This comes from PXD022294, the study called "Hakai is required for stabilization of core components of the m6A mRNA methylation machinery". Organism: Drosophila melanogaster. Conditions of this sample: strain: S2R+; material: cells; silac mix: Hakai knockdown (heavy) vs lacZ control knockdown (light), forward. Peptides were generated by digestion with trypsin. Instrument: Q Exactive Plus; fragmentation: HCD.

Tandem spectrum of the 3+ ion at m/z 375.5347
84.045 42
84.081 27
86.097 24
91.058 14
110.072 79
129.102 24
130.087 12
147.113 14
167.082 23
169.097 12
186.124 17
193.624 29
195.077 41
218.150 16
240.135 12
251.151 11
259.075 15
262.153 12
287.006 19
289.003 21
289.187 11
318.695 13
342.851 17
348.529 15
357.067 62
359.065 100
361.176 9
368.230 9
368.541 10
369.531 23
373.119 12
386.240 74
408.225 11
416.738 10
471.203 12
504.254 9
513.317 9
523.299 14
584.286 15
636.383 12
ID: QM[Oxidation]NVLHPAAK
Probability correct: 99%
Formula: C48H81N15O14S | Monoisotopic mass: 1123.5808 Da | Error: +1.3 ppm | Share of listed intensity explained: 60% | Bond coverage: 7 of 9 | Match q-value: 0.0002 | Protein: T-complex protein 1 subunit delta (CCT4, Q9VK69) | Residues: 73-82 | Protein's organism: Drosophila melanogaster | Measured neutral mass: 1123.582 Da
Fragment ions: 84.045 is Imm-Q-NH3, 84.081 is Imm-K-NH3, 86.097 is Imm-L/I, 110.072 is Imm-H, 129.102 is y1-H2O+, 130.087 is y1-NH3+, 147.113 is y1+, 169.097 is int(PA), 193.624 is y4++, 218.150 is y2+, 240.135 is int(PAA), 251.151 is int(LH), 259.075 is b2-NH3+, 262.153 is y5++, 289.187 is y3+, 318.695 is y6++, 361.176 is b6-H2O++, 368.230 is y7++, 369.531 is precursor-H2O+++, 373.119 is b3-NH3+, 386.240 is y4+, 416.738 is y8-NH3++, 471.203 is b4-H2O+, 523.299 is y5+, 584.286 is b5-H2O+, 636.383 is y6+